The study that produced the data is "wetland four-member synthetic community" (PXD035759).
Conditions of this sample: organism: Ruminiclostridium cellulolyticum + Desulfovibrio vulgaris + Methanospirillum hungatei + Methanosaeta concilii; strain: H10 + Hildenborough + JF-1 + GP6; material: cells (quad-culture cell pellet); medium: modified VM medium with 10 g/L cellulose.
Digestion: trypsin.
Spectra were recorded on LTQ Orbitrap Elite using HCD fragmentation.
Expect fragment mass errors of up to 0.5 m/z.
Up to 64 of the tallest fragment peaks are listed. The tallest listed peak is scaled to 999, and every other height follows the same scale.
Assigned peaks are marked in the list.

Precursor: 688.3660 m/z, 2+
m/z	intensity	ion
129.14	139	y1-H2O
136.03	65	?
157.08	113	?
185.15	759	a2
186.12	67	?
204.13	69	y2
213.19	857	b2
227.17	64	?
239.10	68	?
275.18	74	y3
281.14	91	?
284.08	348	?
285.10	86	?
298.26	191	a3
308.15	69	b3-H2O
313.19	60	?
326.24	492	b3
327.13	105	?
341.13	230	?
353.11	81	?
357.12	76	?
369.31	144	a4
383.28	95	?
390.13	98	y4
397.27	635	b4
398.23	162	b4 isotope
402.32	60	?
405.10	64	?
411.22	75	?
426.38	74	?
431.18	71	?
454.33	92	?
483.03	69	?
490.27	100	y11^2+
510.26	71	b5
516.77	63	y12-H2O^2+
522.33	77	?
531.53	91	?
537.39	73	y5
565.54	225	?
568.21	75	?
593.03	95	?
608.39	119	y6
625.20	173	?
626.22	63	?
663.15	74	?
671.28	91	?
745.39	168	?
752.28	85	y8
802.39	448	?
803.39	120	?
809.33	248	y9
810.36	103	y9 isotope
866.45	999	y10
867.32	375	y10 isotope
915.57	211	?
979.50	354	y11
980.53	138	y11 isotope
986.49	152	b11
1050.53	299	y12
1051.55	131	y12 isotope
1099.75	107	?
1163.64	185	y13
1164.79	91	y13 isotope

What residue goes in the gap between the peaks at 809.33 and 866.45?
Subtraction gives 57.12, which matches the residue mass of glycine (G) (57.02).

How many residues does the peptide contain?
The peptide is 15 residues long.

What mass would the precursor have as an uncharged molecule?
Using (m/z − 1.00728) × 2, the mass is 1374.717 Da.

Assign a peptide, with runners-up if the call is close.
VIIAIGGGSAM(ox)DAGK, 99%

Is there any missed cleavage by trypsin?
None present.

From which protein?
Aldehyde-alcohol dehydrogenase (Ccel_3198, B8I0G2, Ruminiclostridium cellulolyticum), residues 543 to 557.